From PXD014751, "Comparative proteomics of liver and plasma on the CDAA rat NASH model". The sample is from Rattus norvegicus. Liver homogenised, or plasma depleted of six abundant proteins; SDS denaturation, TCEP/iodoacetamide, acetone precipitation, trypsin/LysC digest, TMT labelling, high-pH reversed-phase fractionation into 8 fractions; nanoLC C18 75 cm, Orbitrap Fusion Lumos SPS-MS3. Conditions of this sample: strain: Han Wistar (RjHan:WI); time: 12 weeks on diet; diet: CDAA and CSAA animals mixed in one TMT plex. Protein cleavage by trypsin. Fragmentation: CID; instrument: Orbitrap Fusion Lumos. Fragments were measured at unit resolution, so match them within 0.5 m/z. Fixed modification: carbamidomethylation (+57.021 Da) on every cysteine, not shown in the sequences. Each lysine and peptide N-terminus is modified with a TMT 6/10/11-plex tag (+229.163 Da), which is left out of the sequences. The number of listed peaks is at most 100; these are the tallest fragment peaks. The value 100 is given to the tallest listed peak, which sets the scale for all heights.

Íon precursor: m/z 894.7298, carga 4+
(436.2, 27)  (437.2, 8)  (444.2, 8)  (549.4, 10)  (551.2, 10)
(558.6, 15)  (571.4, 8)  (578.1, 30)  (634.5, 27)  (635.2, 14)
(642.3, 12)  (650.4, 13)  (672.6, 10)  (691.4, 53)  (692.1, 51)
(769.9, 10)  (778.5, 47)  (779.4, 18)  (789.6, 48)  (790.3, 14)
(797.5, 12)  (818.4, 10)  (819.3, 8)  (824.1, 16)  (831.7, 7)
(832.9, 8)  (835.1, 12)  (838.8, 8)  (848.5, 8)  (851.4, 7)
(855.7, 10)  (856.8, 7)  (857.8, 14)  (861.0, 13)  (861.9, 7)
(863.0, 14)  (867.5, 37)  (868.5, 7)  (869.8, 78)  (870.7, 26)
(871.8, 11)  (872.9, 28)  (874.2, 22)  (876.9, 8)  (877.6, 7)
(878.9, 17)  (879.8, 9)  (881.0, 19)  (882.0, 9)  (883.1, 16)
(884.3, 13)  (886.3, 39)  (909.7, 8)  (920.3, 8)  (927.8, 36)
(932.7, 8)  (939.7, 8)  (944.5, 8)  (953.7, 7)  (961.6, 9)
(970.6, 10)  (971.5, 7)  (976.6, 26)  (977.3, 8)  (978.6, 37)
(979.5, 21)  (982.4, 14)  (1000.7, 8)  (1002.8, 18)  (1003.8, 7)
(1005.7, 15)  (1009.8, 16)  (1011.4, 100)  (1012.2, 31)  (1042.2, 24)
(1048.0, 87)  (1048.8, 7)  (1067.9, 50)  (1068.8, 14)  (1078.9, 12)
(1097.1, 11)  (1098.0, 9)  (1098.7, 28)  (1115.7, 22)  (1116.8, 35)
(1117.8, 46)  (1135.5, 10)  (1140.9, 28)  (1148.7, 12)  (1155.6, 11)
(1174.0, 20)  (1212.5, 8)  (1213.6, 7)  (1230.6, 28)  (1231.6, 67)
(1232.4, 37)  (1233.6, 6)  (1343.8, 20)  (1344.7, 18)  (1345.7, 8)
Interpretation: LGGNPEKINPVCPADLVIDHSIQVDFNR (99%)
Modifications: only the fixed ones; Formula: C152[13C]8H257N41[15N]2O47S; Mass error: -2.0 ppm; Explained intensity: 45%; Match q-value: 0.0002; Taxon: Rattus norvegicus
Fragment annotation: 436.2 y3 +FNR; 551.2 y4 +D; 650.4 y5 +V; 778.5 y6 +Q; 978.6 y8 +SI; 1115.7 y9 +H; 558.6 y9(2+); 1230.6 y10 +D; 1343.8 y11 +I; 672.6 y11(2+); 920.3 y16(2+); 571.4 b4; 797.5 b6 +PE; 578.1 b7(2+) +K; 634.5 b8(2+) +I; 691.4 b9(2+) +N; 789.6 b11(2+) +PV; 869.8 b12(2+) +C; 953.7 b14(2+) +PA; 1011.4 b15(2+) +D; 1067.9 b16(2+) +L; 1174.0 b18(2+) +VI; 1231.6 b19(2+) +D; 1048.0 b25(3+); 437.2 y3 iso1; 779.4 y6 iso1; 979.5 y8 iso1; 1344.7 y11 iso1